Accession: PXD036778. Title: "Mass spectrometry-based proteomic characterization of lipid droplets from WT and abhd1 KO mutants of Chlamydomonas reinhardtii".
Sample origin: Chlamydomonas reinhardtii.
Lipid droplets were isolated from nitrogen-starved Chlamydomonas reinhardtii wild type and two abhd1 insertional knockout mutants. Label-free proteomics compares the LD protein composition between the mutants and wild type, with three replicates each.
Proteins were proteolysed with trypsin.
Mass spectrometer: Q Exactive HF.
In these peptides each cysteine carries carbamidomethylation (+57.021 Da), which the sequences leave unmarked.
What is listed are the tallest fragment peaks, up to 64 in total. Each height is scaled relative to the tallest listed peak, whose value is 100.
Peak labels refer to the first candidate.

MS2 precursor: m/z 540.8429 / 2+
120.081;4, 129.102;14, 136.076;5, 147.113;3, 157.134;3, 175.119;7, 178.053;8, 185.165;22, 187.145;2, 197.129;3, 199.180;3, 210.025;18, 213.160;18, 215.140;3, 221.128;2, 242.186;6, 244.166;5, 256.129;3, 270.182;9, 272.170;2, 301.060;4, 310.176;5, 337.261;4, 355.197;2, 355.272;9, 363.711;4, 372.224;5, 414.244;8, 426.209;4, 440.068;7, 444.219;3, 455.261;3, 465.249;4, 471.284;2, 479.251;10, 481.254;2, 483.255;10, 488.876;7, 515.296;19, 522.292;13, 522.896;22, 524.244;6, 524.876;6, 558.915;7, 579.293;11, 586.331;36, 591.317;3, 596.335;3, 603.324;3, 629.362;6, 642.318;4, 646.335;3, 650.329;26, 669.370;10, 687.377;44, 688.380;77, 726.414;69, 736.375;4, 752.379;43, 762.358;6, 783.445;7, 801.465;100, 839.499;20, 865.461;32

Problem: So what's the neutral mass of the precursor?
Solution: 1079.671 Da. Working: subtract the proton mass 1.00728 from the m/z, then multiply by 2.

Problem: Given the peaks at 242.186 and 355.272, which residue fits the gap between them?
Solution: The separation is 113.086, consistent with leucine or isoleucine (L/I) at residue mass 113.084.

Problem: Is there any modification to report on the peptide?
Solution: The answer is no.

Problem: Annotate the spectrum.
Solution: y1 at 147.113 | y2 at 244.166 | y4 at 372.224 | y7 at 629.362 | y8 at 726.414 | y8^2 at 363.711 | y9 at 839.499 | b2 at 242.186 | b3 at 355.272 | b5^2 at 270.182 | y1-18 at 129.102 | y4-17 at 355.197 | b3-18 at 337.261

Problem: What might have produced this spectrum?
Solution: LKLPSAVGAPK
Estimated probability: 0.99